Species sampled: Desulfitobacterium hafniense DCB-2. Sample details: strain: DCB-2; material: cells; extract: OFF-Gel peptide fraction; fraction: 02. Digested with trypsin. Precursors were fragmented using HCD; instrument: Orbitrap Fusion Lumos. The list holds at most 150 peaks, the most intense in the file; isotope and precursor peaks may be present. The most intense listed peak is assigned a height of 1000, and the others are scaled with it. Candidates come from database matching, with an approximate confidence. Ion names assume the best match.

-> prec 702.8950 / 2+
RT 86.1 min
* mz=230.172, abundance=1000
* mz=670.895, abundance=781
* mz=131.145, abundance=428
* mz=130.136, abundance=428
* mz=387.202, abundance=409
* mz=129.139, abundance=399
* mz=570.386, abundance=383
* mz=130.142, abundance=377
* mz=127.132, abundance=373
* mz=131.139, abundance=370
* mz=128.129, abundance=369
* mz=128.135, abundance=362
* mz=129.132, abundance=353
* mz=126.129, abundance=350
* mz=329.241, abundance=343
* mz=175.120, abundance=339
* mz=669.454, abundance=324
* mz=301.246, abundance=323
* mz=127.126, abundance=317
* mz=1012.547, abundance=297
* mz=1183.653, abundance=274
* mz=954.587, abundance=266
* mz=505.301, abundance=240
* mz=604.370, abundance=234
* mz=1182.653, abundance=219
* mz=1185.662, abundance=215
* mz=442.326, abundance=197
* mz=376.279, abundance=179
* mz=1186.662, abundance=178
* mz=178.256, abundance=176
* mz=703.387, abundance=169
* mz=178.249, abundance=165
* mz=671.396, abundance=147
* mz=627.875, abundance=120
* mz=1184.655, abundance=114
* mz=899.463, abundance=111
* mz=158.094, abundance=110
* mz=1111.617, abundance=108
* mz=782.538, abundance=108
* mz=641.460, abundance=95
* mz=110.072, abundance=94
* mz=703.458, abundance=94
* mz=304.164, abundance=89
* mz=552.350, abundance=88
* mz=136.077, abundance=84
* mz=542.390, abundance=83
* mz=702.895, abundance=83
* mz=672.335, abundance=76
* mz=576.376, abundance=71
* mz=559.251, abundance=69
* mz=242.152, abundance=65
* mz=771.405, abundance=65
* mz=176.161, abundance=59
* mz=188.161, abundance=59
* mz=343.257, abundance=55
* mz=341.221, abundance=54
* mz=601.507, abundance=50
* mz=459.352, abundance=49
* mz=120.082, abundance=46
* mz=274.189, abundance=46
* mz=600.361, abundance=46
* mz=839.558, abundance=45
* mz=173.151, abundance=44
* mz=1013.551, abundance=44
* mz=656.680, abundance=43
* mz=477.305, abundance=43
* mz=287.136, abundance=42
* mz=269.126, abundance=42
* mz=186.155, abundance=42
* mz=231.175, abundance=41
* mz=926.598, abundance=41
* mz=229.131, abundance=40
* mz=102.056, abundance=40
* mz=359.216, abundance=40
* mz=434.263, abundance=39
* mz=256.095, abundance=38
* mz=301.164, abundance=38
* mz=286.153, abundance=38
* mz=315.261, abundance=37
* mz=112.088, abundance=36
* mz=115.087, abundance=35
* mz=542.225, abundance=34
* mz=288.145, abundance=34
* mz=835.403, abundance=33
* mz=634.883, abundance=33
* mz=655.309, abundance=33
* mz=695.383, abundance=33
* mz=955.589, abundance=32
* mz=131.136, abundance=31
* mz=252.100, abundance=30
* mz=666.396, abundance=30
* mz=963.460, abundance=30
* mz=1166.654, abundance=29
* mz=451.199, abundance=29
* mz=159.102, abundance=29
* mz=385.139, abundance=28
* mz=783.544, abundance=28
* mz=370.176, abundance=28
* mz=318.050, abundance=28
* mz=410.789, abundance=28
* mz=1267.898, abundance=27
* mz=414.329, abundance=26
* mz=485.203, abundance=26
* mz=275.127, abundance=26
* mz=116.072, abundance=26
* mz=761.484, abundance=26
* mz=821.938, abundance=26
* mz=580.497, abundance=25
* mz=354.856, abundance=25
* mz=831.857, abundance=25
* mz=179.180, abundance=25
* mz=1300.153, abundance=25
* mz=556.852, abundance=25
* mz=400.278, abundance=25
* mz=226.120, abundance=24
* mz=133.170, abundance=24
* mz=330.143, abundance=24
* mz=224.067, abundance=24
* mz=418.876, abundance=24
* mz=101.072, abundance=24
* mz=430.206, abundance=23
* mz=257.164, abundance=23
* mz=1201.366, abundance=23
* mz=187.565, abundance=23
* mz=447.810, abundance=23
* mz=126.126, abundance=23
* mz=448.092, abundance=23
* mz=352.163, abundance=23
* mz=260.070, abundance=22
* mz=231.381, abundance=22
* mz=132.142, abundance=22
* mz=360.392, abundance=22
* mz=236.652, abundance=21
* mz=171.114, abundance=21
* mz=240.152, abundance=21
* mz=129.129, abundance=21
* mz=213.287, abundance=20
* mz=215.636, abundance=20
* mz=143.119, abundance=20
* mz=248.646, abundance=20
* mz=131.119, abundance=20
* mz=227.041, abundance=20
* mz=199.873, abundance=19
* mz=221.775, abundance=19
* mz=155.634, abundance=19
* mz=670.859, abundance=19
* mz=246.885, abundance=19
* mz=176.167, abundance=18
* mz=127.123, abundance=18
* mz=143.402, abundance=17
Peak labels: imm Q 101.072, imm E 102.056, imm R-NH3 112.088, reporter ion 126.126, reporter ion 126.129, reporter ion 127.123, reporter ion 127.126, reporter ion 127.132, reporter ion 128.129, reporter ion 128.135, reporter ion 129.129, reporter ion 129.132, reporter ion 129.139, reporter ion 130.136, reporter ion 130.142, reporter ion 131.136, reporter ion 131.139, reporter ion 131.145, reporter ion 13C 132.142, y1-NH3 158.094, y1 175.120, intact tag 230.172, intact tag 13C 231.175, y2-H2O 286.153, y2-NH3 287.136, a1 301.246, y2 304.164, b1 329.241, LQV internal 341.221, y3-CH4SO 387.202, a2 414.329, b2 442.326, y3 451.199, a3 542.390, y5-CH4SO 559.251, b3 570.386, a4 641.460, b4 669.454, precursor-CH4SO(2+) 670.895, precursor-CH4SO(2+) 13C 671.396, y6-CH4SO 672.335, precursor(2+) 702.895, y7-CH4SO 771.405, b5 782.538, b5 13C 783.544, y7 835.403, b6 839.558, y8-CH4SO 899.463, a7 926.598, b7 954.587, b7 13C 955.589, y8 963.460, y9-CH4SO 1012.547, y9-CH4SO 13C 1013.551
Match: [+229.1629]-VLQVIGDM[+15.9949]ER (confidence 0.99)
PTMs: a TMT 6/10/11-plex tag on the N-terminus and oxidation on M8
Molecular formula: C57[13C]4H106N15[15N]O19S
Calculated monoisotopic mass: 1403.7645 Da
Bonds covered: 9 of 9
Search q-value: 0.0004